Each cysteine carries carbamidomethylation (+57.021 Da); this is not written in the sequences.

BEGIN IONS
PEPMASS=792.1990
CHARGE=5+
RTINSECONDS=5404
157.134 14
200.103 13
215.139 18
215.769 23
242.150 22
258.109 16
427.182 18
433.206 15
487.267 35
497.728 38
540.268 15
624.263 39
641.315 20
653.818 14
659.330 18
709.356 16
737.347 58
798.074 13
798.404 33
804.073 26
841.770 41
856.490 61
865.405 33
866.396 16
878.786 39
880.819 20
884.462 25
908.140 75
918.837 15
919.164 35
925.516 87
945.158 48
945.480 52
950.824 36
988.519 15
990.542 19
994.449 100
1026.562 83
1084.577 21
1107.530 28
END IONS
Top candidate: LHDEEIQELQAQIQEQHVQIDM[+15.9949]DVSKPDLTAALR
P(correct): 90%
PTMs: oxidation on M22 | Chemical formula: C168H274N48O60S | Calculated monoisotopic mass: 3955.9586 Da | Bonds covered: 10 of 33 | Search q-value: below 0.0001 | From protein: Vimentin (VIM, P48616) | Species: Bos taurus
Fragment assignments: int QA (200.103), int LT (215.139), int IQ (242.150), int QE (258.109), b7++ (433.206), b8++ (497.728), b5+ (624.263), b11++ (653.818), a6+ (709.356), b6+ (737.347), b20+++ (804.073), y22+++ (841.770), y8+ (856.490), b7+ (865.405), y23+++ (884.462), y24+++ (908.140), y25+++ (950.824), y26+++ (988.519), b8+ (994.449), b9+ (1107.530)
Probably co-isolated: ELDSITPEVLPGWK, 2+, precursor 792.42. Ions: y4+ (487.267), b6+ (659.330), y8+ (925.516), y9+ (1026.562)

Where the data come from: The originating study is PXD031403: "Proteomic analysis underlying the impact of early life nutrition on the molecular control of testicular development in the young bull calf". The sample derives from Bos taurus. Conditions of this sample: material: testes parenchyma. The protease used was trypsin. Peptides were fragmented with HCD and the spectra were recorded on Q Exactive.